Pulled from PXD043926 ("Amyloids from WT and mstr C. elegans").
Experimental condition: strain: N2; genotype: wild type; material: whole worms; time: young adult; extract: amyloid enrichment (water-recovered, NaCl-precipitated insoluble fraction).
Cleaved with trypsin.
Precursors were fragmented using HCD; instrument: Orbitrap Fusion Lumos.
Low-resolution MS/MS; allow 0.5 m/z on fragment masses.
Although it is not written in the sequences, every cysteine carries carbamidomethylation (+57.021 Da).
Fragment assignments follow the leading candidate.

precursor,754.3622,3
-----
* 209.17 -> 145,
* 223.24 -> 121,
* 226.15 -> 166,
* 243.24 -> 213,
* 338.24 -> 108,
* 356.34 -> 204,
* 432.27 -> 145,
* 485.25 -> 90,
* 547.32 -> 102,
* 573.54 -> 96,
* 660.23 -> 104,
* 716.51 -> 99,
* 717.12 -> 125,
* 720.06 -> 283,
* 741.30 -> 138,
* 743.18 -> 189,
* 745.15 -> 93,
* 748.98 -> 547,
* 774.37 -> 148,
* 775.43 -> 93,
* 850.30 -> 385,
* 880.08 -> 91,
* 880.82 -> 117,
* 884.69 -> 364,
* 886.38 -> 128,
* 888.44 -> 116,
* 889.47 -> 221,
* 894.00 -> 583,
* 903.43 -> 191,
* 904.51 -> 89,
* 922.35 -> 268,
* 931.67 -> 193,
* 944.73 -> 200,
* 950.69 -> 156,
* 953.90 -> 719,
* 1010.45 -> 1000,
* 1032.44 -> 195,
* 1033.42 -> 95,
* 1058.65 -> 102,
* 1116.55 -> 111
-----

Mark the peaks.
b(2)-NH3 226.15; b(4)(2+) or b(2) 243.24; b(3)-H2O 338.24; b(3) 356.34; y(3) 432.27; b(4) 485.25; y(4) 547.32; y(9)(2+) 573.54; y(5) 660.23; y(17)(3+) 716.51; b(6) 741.30; y(6) 774.37; y(6) iso1 775.43; y(14)-H2O(2+) 880.08; y(7)-NH3 886.38; y(7) 903.43; y(7) iso1 904.51; y(15)(2+) 953.90; y(16)(2+) 1010.45; y(8) 1032.44; y(8) iso1 1033.42; b(9) 1116.55

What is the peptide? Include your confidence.
NKLEQQMDELEENIDREK (prob. 0.99)